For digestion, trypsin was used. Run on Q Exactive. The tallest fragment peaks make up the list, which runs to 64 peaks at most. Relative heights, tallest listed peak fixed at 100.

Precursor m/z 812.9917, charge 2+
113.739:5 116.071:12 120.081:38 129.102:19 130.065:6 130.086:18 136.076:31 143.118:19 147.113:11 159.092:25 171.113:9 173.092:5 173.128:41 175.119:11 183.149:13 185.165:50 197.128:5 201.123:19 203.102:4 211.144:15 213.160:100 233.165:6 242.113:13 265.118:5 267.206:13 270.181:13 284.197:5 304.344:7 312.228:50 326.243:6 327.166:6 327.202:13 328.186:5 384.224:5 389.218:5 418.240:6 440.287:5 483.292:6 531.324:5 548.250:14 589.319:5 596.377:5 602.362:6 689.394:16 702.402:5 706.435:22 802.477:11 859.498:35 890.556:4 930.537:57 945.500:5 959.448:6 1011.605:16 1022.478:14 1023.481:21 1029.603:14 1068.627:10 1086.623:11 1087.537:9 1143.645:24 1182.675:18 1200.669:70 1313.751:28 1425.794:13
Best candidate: VLVLGGGVAGLSAIATAR
How sure: very high, 99%
Runners-up: n/a
Mods: none
Formula: C72H129N21O21
Precursor mass error: +1.0 ppm
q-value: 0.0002
Identified fragments: 143.12 is int(LG-CO); 171.11 is int(LG); 173.09 is int(AT); 173.13 is int(LS-CO); 175.12 is y1; 185.17 is a2; 201.12 is int(LS); 213.16 is b2; 270.18 is int(VLG); 312.23 is b3; 326.24 is int(LVL); 327.20 is int(VLGG); 418.24 is y4; 531.32 is y5; 596.38 is b7; 602.36 is y6; 689.39 is y7; 802.48 is y8; 859.50 is y9; 930.54 is y10; 1029.60 is y11; 1086.62 is y12; 1143.65 is y13; 1200.67 is y14; 1313.75 is y15